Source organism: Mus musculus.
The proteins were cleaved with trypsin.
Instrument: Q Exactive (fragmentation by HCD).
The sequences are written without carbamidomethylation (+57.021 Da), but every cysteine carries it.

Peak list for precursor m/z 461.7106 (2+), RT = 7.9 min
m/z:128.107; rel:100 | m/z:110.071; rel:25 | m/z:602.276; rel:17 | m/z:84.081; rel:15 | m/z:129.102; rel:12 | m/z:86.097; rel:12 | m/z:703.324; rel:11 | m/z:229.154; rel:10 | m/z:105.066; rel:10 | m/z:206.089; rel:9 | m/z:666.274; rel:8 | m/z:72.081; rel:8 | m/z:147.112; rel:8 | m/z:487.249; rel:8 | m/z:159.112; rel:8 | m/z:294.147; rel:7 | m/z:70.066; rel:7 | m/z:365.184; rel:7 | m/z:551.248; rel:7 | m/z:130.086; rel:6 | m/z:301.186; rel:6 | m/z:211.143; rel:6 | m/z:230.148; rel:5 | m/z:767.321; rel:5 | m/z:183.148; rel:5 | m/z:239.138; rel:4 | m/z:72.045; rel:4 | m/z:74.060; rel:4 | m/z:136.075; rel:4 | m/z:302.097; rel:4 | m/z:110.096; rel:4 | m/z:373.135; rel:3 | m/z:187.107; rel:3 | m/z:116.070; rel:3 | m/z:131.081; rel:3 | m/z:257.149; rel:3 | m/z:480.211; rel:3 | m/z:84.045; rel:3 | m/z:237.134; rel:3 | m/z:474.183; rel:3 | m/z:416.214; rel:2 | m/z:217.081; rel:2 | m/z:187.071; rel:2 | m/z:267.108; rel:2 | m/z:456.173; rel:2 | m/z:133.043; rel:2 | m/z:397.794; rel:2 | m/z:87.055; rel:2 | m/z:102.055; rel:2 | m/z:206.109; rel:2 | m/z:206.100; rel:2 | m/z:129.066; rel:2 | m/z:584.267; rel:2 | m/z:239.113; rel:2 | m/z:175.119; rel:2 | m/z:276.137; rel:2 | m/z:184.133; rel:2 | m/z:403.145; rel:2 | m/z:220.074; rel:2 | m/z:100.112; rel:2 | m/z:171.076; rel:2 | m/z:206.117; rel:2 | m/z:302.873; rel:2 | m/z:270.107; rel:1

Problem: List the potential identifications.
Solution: [Acetyl]-LTDADAM[Oxidation]K, probability 0.90

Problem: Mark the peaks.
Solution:
mz,ion
74.060,imm. T
84.081,imm. K-NH3
86.097,imm. L/I
128.107,a1
129.102,y1-H2O
130.086,y1-NH3
147.112,y1
187.071,int DA
217.081,int TD
229.154,a2
230.148,y2-CH4SO
239.138,b2-H2O
257.149,b2
276.137,y2-H2O
294.147,y2
301.186,y3-CH4SO
302.097,int DAD
365.184,y3
373.135,int DADA
403.145,int TDAD
416.214,y4-CH4SO
480.211,y4
487.249,y5-CH4SO
551.248,y5
602.276,y6-CH4SO
666.274,y6
703.324,y7-CH4SO
767.321,y7

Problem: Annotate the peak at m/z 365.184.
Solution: The ion y3 accounts for m/z 365.184: the last 3 residues (AMK), charge 1+.